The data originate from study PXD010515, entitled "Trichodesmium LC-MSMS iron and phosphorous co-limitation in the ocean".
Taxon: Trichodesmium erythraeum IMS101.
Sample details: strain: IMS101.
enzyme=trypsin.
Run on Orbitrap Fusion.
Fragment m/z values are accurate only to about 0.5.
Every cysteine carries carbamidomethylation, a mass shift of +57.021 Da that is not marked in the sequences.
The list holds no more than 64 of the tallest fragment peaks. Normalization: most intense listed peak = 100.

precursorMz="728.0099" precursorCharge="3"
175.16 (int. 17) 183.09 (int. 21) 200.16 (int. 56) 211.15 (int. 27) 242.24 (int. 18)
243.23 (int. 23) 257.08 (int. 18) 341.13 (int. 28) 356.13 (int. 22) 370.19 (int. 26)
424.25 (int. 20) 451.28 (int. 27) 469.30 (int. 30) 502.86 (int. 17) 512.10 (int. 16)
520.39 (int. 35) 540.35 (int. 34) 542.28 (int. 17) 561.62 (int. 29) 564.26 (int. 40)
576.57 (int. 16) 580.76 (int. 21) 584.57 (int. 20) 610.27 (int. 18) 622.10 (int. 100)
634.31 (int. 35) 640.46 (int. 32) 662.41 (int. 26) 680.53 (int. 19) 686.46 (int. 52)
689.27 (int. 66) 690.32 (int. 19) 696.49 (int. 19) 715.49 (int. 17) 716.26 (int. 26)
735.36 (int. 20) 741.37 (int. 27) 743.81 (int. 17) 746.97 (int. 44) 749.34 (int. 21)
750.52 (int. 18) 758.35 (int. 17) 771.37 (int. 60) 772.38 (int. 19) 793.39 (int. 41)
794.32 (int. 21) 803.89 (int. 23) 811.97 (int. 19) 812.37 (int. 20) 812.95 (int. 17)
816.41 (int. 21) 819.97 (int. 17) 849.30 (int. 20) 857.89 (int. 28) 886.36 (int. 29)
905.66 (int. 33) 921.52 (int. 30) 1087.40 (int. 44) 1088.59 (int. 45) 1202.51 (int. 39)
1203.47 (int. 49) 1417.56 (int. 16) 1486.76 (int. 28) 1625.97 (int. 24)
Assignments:
ion	m/z
y1	175.16
y4	520.39
y5	634.31
y6	771.37
y7	886.36
y9	1087.40
y10	1202.51
y13	1486.76
y13^2	743.81
y14^2	793.39
y16^2	921.52
b3	341.13
b4	469.30
b6	696.49
b2-NH3	211.15
b4-H2O	451.28
a2	200.16
y6 13C	772.38
Rank 1: QVIQQVANVDSNDHNSEER (confident, 99%)
Modified residues: none | Precursor error: +1.5 ppm | Protein match: DNA repair protein RecN (Tery_0644, Q118I9) | Position in protein: 514-532 | Precursor neutral mass: 2181.008 Da